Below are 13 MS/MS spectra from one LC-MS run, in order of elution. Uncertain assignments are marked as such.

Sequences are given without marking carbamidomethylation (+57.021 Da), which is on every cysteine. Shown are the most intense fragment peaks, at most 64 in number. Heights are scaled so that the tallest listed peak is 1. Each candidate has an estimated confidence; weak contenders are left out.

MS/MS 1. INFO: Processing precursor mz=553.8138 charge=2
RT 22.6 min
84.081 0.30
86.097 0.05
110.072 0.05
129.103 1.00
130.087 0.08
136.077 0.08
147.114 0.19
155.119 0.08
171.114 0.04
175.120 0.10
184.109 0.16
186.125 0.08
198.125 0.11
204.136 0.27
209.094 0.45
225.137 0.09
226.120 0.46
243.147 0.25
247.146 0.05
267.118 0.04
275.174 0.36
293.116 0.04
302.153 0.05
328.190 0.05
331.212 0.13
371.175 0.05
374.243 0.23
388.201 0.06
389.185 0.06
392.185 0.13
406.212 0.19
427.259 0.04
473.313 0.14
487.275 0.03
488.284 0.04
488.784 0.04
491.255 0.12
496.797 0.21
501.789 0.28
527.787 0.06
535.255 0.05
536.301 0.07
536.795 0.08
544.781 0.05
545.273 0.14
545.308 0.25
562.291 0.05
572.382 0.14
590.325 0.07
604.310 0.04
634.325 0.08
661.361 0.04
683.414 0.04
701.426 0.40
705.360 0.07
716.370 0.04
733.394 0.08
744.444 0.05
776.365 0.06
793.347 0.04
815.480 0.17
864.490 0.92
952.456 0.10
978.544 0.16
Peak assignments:
m/z 147.114: y1
m/z 204.136: y2
m/z 275.174: y3
m/z 374.243: y4
m/z 473.313: y5
m/z 572.382: y6
m/z 701.426: y7
m/z 864.490: y8
m/z 496.797: y9++
m/z 243.147: b2
m/z 406.212: b3
m/z 535.255: b4
m/z 634.325: b5
m/z 733.394: b6
m/z 129.103: y1-H2O
m/z 130.087: y1-NH3
m/z 186.125: y2-H2O
m/z 683.414: y7-H2O
m/z 488.284: y9-NH3++
m/z 225.137: b2-H2O
m/z 226.120: b2-NH3
m/z 388.201: b3-H2O
m/z 389.185: b3-NH3
m/z 716.370: b6-NH3
m/z 545.308: precursor-NH3++
m/z 171.114: internal VA
m/z 293.116: internal YE
m/z 328.190: internal EVV
m/z 392.185: internal YEV
m/z 427.259: internal EVVV
m/z 491.255: internal YEVV
m/z 84.081: immonium K-NH3
m/z 136.077: immonium Y
m/z 488.784: y9-NH3++ isotope
Suggested sequence: NKYEVVVAGK (confidence 99%)
Precursor error: -0.1 ppm
Stretches of unproven order: none

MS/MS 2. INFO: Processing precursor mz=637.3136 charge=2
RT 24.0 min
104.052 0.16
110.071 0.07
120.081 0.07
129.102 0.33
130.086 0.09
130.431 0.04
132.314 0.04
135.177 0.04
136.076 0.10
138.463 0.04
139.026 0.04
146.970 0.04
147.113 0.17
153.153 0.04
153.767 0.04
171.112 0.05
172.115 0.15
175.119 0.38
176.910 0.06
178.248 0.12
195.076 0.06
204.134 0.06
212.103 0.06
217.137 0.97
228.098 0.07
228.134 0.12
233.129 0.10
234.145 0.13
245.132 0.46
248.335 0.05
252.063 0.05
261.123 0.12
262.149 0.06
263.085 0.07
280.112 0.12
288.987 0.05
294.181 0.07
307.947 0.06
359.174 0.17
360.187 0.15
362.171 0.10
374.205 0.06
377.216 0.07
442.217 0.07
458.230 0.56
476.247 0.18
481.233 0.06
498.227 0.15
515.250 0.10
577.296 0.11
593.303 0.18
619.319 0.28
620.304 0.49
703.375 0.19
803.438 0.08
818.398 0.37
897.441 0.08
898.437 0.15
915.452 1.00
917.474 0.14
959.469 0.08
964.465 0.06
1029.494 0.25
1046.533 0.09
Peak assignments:
m/z 147.113: y1
m/z 234.145: y2
m/z 476.247: y4
m/z 703.375: y6
m/z 818.398: y7
m/z 915.452: y8
m/z 458.230: y8++
m/z 1029.494: y9
m/z 515.250: y9++
m/z 245.132: b2
m/z 359.174: b3
m/z 129.102: y1-H2O
m/z 130.086: y1-NH3
m/z 897.441: y8-H2O
m/z 217.137: a2
m/z 212.103: internal NP
m/z 228.134: internal IN
m/z 104.052: immonium M
Suggested sequence: MINPN(+0.98)NINQSK (confidence 90%); MINPNN(+0.98)INQSK (confidence 5%)
The site of the modification is ambiguous.
Precursor error: -0.5 ppm
Stretches of unproven order: M1-I2, N6-I7, N8-Q9

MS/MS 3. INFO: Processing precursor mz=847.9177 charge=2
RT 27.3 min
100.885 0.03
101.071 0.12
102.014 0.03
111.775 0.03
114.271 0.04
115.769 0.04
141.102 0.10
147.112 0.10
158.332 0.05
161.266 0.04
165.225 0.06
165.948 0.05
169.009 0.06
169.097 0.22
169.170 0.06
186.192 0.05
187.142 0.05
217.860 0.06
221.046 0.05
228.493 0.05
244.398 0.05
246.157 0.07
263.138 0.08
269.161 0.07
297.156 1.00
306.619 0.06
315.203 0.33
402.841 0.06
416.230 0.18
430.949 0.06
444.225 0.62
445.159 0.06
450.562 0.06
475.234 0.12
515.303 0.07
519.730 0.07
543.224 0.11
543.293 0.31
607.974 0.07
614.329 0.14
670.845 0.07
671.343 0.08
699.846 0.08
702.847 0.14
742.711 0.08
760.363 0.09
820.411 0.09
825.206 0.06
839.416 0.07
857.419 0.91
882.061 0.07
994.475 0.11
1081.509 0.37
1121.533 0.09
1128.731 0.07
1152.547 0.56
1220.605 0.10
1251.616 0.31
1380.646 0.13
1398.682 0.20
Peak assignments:
m/z 147.112: y1
m/z 315.203: y3
m/z 475.234: y4
m/z 760.363: y7
m/z 857.419: y8
m/z 994.475: y9
m/z 1081.509: y10
m/z 1152.547: y11
m/z 1251.616: y12
m/z 1398.682: y13
m/z 699.846: y13++
m/z 169.097: b2
m/z 297.156: b3
m/z 444.225: b4
m/z 543.293: b5
m/z 614.329: b6
m/z 1121.533: b11
m/z 1220.605: b12
m/z 1380.646: b13
m/z 820.411: b8-H2O
m/z 141.102: a2
m/z 269.161: a3
m/z 416.230: a4
m/z 543.224: internal PGEVC
m/z 101.071: immonium Q
Suggested sequence: (+26.02)-AAQFVASHPGEVCPAK (confidence 90%)
Precursor error: -2.2 ppm
Stretches of unproven order: A1-A2, G10-E11, P14-A15

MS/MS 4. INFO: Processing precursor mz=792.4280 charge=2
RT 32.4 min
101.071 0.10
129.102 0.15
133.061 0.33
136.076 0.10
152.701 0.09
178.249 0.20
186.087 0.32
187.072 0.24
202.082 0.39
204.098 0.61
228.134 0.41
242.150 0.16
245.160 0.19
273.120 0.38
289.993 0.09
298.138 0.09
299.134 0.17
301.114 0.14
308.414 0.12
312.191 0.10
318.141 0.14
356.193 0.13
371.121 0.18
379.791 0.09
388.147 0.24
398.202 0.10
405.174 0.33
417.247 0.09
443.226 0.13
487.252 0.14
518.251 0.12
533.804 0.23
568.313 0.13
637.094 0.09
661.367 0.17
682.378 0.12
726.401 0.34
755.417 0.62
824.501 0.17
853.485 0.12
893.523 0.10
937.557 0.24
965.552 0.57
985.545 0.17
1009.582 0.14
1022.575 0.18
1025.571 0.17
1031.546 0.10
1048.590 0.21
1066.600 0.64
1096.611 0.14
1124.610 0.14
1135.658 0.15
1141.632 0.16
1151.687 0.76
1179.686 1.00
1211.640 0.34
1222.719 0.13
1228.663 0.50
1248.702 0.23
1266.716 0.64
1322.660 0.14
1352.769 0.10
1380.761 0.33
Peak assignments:
m/z 133.061: y1
m/z 204.098: y2
m/z 318.141: y3
m/z 405.174: y4
m/z 518.251: y5
m/z 985.545: y9
m/z 1141.632: y11
m/z 1228.663: y12
m/z 228.134: b3
m/z 356.193: b4
m/z 443.226: b5
m/z 755.417: b8
m/z 965.552: b10
m/z 1066.600: b11
m/z 533.804: b11++
m/z 1179.686: b12
m/z 1266.716: b13
m/z 1380.761: b14
m/z 726.401: b15++
m/z 186.087: y2-H2O
m/z 187.072: y2-NH3
m/z 301.114: y3-NH3
m/z 388.147: y4-NH3
m/z 1124.610: y11-NH3
m/z 1211.640: y12-NH3
m/z 1048.590: b11-H2O
m/z 1248.702: b13-H2O
m/z 937.557: a10
m/z 1151.687: a12
m/z 1352.769: a14
m/z 202.082: internal SN
m/z 242.150: internal LQ
m/z 273.120: internal QSG
m/z 312.191: internal PIT
m/z 101.071: immonium Q
Suggested sequence: GGLQSGVRPITISNAN (confidence 99%)
Precursor error: -0.8 ppm
Stretches of unproven order: G1-L3, G6-V7, P9-I10

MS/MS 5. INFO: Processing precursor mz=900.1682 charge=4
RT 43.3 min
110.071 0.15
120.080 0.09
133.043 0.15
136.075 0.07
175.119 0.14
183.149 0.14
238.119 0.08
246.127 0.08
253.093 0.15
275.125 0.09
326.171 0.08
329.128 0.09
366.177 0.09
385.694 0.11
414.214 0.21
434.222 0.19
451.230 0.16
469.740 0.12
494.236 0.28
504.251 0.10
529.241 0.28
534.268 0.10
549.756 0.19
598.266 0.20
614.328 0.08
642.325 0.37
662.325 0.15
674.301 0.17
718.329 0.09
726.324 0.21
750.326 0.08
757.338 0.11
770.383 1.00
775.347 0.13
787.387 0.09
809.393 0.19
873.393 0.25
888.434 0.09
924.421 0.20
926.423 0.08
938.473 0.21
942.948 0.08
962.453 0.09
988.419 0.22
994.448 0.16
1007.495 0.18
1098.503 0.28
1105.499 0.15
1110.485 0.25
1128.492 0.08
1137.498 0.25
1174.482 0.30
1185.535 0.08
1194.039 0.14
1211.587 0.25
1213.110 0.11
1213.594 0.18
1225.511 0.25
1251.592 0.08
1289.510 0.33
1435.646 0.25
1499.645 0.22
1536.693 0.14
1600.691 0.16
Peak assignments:
m/z 175.119: y1
m/z 451.230: y3
m/z 598.266: y4
m/z 726.324: y5
m/z 873.393: y6
m/z 988.419: y7
m/z 1174.482: y9
m/z 1289.510: y10
m/z 1499.645: y12
m/z 750.326: y12++
m/z 1600.691: y13
m/z 994.448: y16++
m/z 1137.498: y19++
m/z 1194.039: y20++
m/z 414.214: b3
m/z 529.241: b4
m/z 642.325: b5
m/z 770.383: b6
m/z 385.694: b6++
m/z 434.222: b7++
m/z 938.473: b8
m/z 469.740: b8++
m/z 1098.503: b9
m/z 549.756: b9++
m/z 1211.587: b10
m/z 942.948: b16++
m/z 534.268: y4-CH4SO
m/z 662.325: y5-CH4SO
m/z 809.393: y6-CH4SO
m/z 924.421: y7-CH4SO
m/z 1110.485: y9-CH4SO
m/z 1225.511: y10-CH4SO
m/z 1435.646: y12-CH4SO
m/z 718.329: y12-CH4SO++
m/z 1536.693: y13-CH4SO
m/z 962.453: y16-CH4SO++
m/z 1105.499: y19-CH4SO++
m/z 1128.492: y19-H2O++
m/z 1185.535: y20-NH3++
m/z 614.328: a5
m/z 253.093: internal HD
m/z 275.125: internal HH
m/z 326.171: internal PID
m/z 329.128: internal PAC
m/z 366.177: internal IHD
m/z 494.236: internal HDIQ
m/z 110.071: immonium H
m/z 120.080: immonium F
m/z 133.043: immonium C(cam)
m/z 136.075: immonium Y
Suggested sequence: YIHDIQPACLIGN(+0.98)NHHITPIDGEDFQM(+15.99)FER (confidence 50%); YIHDIQPACLIGNN(+0.98)HHITPIDGEDFQM(+15.99)FER (confidence 45%)
The site of the modification is ambiguous.

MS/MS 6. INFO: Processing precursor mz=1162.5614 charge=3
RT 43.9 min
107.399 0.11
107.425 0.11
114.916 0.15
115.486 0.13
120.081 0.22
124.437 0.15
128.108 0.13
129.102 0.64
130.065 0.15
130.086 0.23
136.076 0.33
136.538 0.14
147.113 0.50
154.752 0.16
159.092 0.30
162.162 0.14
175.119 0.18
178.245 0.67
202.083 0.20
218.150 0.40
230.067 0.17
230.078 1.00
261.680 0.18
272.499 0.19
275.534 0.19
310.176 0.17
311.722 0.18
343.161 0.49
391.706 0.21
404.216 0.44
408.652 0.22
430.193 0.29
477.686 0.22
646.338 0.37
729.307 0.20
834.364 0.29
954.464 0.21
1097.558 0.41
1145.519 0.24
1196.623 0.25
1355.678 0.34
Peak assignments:
m/z 147.113: y1
m/z 218.150: y2
m/z 404.216: y4
m/z 646.338: y6
m/z 1097.558: y10
m/z 1196.623: y11
m/z 1355.678: y23++
m/z 230.078: b2
m/z 343.161: b3
m/z 430.193: b4
m/z 129.102: y1-H2O
m/z 130.086: y1-NH3
m/z 202.083: a2
m/z 159.092: immonium W
Suggested sequence: DNLSESELNQVKDQVWQQM(+15.99)VTNHVLEADAK isolated at M+1 (confidence 60%); DNLSESELNQVKDQVW(+15.99)QQMVTNHVLEADAK isolated at M+1 (confidence 30%)
The site of the modification is ambiguous.

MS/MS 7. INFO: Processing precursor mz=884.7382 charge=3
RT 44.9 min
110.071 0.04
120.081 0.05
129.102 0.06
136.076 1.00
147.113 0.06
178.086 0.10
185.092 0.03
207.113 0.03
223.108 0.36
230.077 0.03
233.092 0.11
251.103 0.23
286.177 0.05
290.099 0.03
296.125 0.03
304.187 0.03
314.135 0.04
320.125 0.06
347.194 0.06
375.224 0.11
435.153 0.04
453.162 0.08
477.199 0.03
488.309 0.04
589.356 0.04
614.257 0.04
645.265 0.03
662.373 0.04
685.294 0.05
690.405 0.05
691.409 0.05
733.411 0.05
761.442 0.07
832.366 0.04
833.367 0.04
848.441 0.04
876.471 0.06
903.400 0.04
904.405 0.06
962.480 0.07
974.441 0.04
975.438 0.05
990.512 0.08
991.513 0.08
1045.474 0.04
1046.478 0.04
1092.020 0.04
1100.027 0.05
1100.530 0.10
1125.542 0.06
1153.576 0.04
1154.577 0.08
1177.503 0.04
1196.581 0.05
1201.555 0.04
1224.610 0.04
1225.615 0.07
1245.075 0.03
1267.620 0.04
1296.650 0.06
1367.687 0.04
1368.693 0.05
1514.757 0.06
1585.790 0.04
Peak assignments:
m/z 147.113: y1
m/z 347.194: y3
m/z 662.373: y6
m/z 733.411: y7
m/z 848.441: y8
m/z 962.480: y9
m/z 1125.542: y10
m/z 1196.581: y11
m/z 1267.620: y12
m/z 251.103: b2
m/z 129.102: y1-H2O
m/z 233.092: b2-H2O
m/z 223.108: a2
m/z 185.092: internal PS
m/z 230.077: internal ND
m/z 286.177: internal TIA
m/z 296.125: internal PSE-H2O
m/z 314.135: internal PSE
m/z 477.199: internal PSEY
m/z 614.257: internal PSEYH
m/z 685.294: internal PSEYHA
m/z 110.071: immonium H
m/z 120.081: immonium F
m/z 136.076: immonium Y
Suggested sequence: YSNDPSEYHAFAAAYNDATTIAEK isolated at M+3 (confidence 85%)
Stretches of unproven order: Y1-S2, N3-A12, T19-I21, A22-E23

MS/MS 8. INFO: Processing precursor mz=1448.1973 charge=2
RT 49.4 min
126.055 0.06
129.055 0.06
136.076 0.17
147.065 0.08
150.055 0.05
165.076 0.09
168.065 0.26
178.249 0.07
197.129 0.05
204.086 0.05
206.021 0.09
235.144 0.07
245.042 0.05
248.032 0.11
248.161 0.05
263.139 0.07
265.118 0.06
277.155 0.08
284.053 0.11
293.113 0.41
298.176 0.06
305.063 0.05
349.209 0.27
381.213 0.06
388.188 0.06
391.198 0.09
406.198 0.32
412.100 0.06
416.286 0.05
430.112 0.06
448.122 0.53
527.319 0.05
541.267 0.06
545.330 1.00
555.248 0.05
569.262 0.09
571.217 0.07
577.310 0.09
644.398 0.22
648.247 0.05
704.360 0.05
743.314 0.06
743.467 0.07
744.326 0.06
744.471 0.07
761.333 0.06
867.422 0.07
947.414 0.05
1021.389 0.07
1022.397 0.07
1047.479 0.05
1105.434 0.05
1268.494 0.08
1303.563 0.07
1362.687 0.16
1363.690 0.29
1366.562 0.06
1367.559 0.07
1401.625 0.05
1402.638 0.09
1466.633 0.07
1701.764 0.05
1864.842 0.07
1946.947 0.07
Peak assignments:
m/z 248.161: y2
m/z 349.209: y3
m/z 545.330: y5
m/z 644.398: y6
m/z 743.467: y7
m/z 293.113: b2
m/z 406.198: b3
m/z 569.262: b4
m/z 527.319: y5-H2O
m/z 388.188: b3-H2O
m/z 265.118: a2
m/z 541.267: a4
m/z 298.176: internal PVT
m/z 136.076: immonium Y
m/z 744.471: y7 isotope
Suggested sequence: YEIYVQ(+0.98)AWDAAETYADM(+15.99)LVVPVTTK isolated at M+2 (confidence 50%); YEIYVQAWDAAETYADM(+15.99)LVVPVTTK isolated at M+3 (confidence 30%); YEIYVQAW(+15.99)DAAETYADMLVVPVTTK isolated at M+3 (confidence 10%)

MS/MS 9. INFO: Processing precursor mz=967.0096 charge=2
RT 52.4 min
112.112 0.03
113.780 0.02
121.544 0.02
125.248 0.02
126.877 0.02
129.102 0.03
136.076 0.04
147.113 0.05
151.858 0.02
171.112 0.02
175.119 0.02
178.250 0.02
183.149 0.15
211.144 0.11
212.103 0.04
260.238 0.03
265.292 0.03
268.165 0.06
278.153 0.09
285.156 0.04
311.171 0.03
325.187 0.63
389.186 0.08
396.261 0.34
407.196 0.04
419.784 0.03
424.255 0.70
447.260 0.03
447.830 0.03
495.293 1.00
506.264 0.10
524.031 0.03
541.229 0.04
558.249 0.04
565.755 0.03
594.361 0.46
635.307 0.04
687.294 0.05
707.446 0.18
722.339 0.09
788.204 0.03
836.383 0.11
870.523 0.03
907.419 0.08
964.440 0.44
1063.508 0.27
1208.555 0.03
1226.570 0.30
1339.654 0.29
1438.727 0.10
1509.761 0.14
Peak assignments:
m/z 147.113: y1
m/z 278.153: y2
m/z 407.196: y3
m/z 506.264: y4
m/z 635.307: y5
m/z 722.339: y6
m/z 836.383: y7
m/z 907.419: y8
m/z 964.440: y9
m/z 1063.508: y10
m/z 1226.570: y11
m/z 1339.654: y12
m/z 1438.727: y13
m/z 1509.761: y14
m/z 211.144: b2
m/z 268.165: b3
m/z 325.187: b4
m/z 424.255: b5
m/z 495.293: b6
m/z 594.361: b7
m/z 707.446: b8
m/z 129.102: y1-H2O
m/z 389.186: y3-H2O
m/z 1208.555: y11-H2O
m/z 112.112: a1
m/z 183.149: a2
m/z 396.261: a5
m/z 171.112: internal VA
m/z 285.156: internal AGGV
m/z 447.260: internal AVLY
m/z 136.076: immonium Y
Suggested sequence: (+26.02)-LAGGVAVLYVGANSEVEMK (confidence 90%)
Precursor error: +1.0 ppm
Stretches of unproven order: L1-A2

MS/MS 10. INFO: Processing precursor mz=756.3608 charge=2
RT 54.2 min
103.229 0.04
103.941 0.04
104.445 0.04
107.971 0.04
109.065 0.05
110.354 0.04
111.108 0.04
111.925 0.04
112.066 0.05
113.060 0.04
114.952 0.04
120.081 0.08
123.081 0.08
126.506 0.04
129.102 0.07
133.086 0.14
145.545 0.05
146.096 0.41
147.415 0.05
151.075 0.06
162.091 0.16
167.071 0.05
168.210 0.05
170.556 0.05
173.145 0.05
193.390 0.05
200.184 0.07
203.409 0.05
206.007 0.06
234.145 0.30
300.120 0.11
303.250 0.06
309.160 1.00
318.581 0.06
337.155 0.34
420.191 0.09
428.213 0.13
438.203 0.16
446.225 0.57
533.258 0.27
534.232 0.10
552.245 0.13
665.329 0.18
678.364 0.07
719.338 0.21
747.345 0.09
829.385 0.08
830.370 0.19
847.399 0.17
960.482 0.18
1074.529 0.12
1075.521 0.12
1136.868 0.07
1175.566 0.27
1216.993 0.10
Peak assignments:
m/z 234.145: y2
m/z 446.225: y4
m/z 533.258: y5
m/z 719.338: y6
m/z 847.399: y7
m/z 960.482: y8
m/z 1074.529: y9
m/z 1175.566: y10
m/z 337.155: b2
m/z 438.203: b3
m/z 552.245: b4
m/z 665.329: b5
m/z 129.102: y1-H2O
m/z 428.213: y4-H2O
m/z 829.385: y7-H2O
m/z 830.370: y7-NH3
m/z 420.191: b3-H2O
m/z 534.232: b4-H2O
m/z 162.091: a1
m/z 309.160: a2
m/z 300.120: internal SPD
m/z 120.081: immonium F
Suggested sequence: (+26.02)-YFTNIQWSPDSK (confidence 90%)
Precursor error: -1.5 ppm
Stretches of unproven order: Y1-F2, P9-D10, S11-K12

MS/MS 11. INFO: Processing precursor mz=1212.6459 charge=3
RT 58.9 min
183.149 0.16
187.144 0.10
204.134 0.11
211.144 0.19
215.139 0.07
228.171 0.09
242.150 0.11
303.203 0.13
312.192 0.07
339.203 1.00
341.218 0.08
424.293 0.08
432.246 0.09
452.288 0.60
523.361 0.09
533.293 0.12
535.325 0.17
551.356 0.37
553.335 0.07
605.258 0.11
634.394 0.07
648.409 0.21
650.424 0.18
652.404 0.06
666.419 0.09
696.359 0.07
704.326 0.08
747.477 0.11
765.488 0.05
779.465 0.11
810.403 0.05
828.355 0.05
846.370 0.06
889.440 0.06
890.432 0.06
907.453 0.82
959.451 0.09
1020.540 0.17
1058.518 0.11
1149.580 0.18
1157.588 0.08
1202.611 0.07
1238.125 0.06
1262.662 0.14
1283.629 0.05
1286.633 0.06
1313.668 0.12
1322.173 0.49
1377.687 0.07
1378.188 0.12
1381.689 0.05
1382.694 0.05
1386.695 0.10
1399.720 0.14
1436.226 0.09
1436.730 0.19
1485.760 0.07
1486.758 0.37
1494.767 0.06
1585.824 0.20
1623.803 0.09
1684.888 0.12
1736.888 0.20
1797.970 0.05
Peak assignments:
m/z 204.134: y2
m/z 303.203: y3
m/z 432.246: y4
m/z 533.293: y5
m/z 696.359: y6
m/z 810.403: y7
m/z 907.453: y8
m/z 1020.540: y9
m/z 1149.580: y10
m/z 1262.662: y11
m/z 1399.720: y12
m/z 1486.758: y13
m/z 1585.824: y14
m/z 1684.888: y15
m/z 1797.970: y16
m/z 1202.611: y22++
m/z 1238.125: y23++
m/z 1322.173: y25++
m/z 1386.695: y26++
m/z 1436.226: y27++
m/z 1485.760: y28++
m/z 215.139: b2
m/z 312.192: b3
m/z 553.335: b5
m/z 666.419: b6
m/z 765.488: b7
m/z 889.440: y8-H2O
m/z 890.432: y8-NH3
m/z 1382.694: y12-NH3
m/z 1313.668: y25-NH3++
m/z 1377.687: y26-H2O++
m/z 1378.188: y26-NH3++
m/z 535.325: b5-H2O
m/z 648.409: b6-H2O
m/z 747.477: b7-H2O
m/z 1736.888: b33-NH3++
m/z 187.144: a2
m/z 183.149: internal LP-CO
m/z 211.144: internal LP
m/z 242.150: internal LQ
m/z 339.203: internal PLQ
m/z 341.218: internal QLV
m/z 452.288: internal LPLQ
m/z 551.356: internal PLQLV
m/z 605.258: internal PNYTE
m/z 650.424: internal PLQLVV
m/z 704.326: internal PNYTEV
m/z 1436.730: y27++ isotope
Suggested sequence: TLPLQLVVEPAAGTTMSELVVSHIELPNYTEVGK (confidence 99%)
Precursor error: -0.3 ppm
Stretches of unproven order: T1-L2, L4-Q5, P10-A11, G13-E18, G33-K34

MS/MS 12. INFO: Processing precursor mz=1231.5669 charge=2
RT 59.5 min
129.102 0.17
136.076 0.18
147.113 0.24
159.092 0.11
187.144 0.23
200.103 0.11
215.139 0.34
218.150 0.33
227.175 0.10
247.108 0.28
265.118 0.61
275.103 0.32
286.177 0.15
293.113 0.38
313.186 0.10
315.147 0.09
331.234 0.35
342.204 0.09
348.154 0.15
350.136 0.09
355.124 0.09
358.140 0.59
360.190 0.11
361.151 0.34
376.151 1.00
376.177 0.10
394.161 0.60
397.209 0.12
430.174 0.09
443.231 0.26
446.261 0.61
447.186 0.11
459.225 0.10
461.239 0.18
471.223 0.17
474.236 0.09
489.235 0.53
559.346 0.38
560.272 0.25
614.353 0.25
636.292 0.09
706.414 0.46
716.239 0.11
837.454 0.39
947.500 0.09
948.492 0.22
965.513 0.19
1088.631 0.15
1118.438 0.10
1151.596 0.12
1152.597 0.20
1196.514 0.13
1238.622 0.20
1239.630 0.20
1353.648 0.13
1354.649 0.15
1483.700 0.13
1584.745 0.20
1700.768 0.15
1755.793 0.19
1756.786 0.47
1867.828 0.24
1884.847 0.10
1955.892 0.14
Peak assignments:
m/z 147.113: y1
m/z 218.150: y2
m/z 331.234: y3
m/z 446.261: y4
m/z 559.346: y5
m/z 706.414: y6
m/z 837.454: y7
m/z 965.513: y8
m/z 1151.596: y9
m/z 1238.622: y10
m/z 1353.648: y11
m/z 1755.793: y15
m/z 293.113: b2
m/z 394.161: b3
m/z 129.102: y1-H2O
m/z 947.500: y8-H2O
m/z 948.492: y8-NH3
m/z 275.103: b2-H2O
m/z 376.151: b3-H2O
m/z 489.235: b4-H2O
m/z 560.272: b5-H2O
m/z 265.118: a2
m/z 187.144: internal TL-CO
m/z 200.103: internal AQ
m/z 215.139: internal TL
m/z 286.177: internal TLA
m/z 313.186: internal LAQ
m/z 315.147: internal WQ
m/z 342.204: internal LDL
m/z 136.076: immonium Y
m/z 159.092: immonium W
m/z 1152.597: y9 isotope
m/z 1239.630: y10 isotope
m/z 1354.649: y11 isotope
m/z 1756.786: y15 isotope
Suggested sequence: EYTLAQGDTEDSWQMFLDLAK isolated at M+1 (confidence 98%)
Stretches of unproven order: E1-Y2, L4-Q6, G7-E10

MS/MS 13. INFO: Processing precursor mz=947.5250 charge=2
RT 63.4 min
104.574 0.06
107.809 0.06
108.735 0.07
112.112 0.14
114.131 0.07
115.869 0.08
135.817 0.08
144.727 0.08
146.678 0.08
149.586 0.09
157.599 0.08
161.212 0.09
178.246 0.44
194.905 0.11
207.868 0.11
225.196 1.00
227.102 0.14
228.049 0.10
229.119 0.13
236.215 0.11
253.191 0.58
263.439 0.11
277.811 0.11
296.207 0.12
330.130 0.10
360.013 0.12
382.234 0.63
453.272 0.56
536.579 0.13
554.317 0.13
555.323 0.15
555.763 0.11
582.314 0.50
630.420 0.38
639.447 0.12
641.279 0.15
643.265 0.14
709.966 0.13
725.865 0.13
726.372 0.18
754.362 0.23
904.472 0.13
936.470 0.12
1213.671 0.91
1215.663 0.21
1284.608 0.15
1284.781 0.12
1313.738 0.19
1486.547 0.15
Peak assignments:
m/z 630.420: y6
m/z 1213.671: y11
m/z 253.191: b2
m/z 382.234: b3
m/z 453.272: b4
m/z 582.314: b5
m/z 112.112: a1
m/z 225.196: a2
m/z 554.317: a5
m/z 227.102: internal PE
m/z 229.119: internal EV
m/z 330.130: internal EAE
m/z 641.279: internal PEIEDG
Suggested sequence: (+26.02)-LLEAEVPEIEDGLISIK (confidence 40%)

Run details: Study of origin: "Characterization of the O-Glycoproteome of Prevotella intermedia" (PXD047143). Organism of origin: Prevotella intermedia ATCC 25611 = DSM 20706. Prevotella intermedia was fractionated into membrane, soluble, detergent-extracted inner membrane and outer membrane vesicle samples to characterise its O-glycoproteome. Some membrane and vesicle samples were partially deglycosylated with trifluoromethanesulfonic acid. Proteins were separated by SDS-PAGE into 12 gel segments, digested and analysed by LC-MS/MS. Peptides were produced with trypsin as the protease. Run on Orbitrap Fusion Lumos.